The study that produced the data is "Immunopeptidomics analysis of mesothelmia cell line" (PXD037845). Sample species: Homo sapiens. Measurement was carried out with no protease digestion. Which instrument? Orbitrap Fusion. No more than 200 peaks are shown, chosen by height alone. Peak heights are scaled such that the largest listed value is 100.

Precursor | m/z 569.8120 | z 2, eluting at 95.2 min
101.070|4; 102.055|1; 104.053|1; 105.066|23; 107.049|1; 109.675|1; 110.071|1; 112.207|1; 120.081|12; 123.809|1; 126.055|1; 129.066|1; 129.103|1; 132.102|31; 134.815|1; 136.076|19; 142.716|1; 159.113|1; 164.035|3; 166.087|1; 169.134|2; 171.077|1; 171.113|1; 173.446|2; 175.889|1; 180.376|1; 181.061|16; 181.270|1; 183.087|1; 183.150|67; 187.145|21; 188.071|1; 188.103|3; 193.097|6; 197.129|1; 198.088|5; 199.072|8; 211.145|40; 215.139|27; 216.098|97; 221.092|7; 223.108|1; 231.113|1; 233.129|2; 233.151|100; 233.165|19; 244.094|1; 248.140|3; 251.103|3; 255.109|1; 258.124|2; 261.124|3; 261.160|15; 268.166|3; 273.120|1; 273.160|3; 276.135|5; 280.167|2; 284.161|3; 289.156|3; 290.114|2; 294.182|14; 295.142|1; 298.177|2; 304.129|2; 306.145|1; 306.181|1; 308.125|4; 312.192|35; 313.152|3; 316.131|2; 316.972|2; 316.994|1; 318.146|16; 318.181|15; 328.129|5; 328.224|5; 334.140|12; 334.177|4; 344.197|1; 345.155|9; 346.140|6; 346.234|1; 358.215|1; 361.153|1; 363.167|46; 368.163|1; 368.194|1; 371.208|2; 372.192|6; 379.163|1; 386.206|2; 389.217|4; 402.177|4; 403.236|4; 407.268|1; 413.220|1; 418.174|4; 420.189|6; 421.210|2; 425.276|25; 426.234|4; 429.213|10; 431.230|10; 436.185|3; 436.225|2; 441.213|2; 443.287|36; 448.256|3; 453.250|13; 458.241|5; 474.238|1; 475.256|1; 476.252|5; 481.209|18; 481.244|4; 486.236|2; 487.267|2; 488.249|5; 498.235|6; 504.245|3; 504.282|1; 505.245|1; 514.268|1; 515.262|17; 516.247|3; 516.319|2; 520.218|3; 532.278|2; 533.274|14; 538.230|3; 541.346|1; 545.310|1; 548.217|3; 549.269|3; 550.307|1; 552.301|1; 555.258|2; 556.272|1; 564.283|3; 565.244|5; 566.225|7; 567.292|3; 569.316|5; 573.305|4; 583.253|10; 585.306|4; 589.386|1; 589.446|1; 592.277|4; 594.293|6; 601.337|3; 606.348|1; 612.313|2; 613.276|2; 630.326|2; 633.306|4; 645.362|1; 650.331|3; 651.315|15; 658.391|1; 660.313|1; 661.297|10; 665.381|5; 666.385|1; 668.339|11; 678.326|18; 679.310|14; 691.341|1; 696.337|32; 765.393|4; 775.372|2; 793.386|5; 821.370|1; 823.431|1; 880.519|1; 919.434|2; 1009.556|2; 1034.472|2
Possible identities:
1. SQFIGYPITL [low]
2. SQFLGYPITL [low]
Measured neutral mass: 1137.609 Da
Peak assignments (first sequence):
  132.102 y1
  233.151 y2
  346.234 y3
  443.287 y4
  606.348 y5
  216.098 b2
  363.167 b3
  476.252 b4
  533.274 b5
  696.337 b6
  793.386 b7
  215.139 y2-H2O
  328.224 y3-H2O
  425.276 y4-H2O
  645.362 y6-H2O
  198.088 b2-H2O
  199.072 b2-NH3
  345.155 b3-H2O
  346.140 b3-NH3
  458.241 b4-H2O
  515.262 b5-H2O
  516.247 b5-NH3
  678.326 b6-H2O
  679.310 b6-NH3
  775.372 b7-H2O
  188.103 a2
  448.256 a4
  668.339 a6
  765.393 a7
  171.113 int IG
  183.150 int PI-CO
  193.097 int GY-CO
  211.145 int PI
  221.092 int GY
  233.129 int YP-CO
  233.165 int FI-CO
  248.140 int QF-CO
  261.124 int YP
  261.160 int FI
  276.135 int QF
  294.182 int PIT-H2O
  312.192 int PIT
  318.146 int GYP
  318.181 int FIG
  334.177 int IGY
  389.217 int QFI
  431.230 int IGYP
  475.256 int YPIT
  481.244 int FIGY
  101.070 imm. Q
  120.081 imm. F
  136.076 imm. Y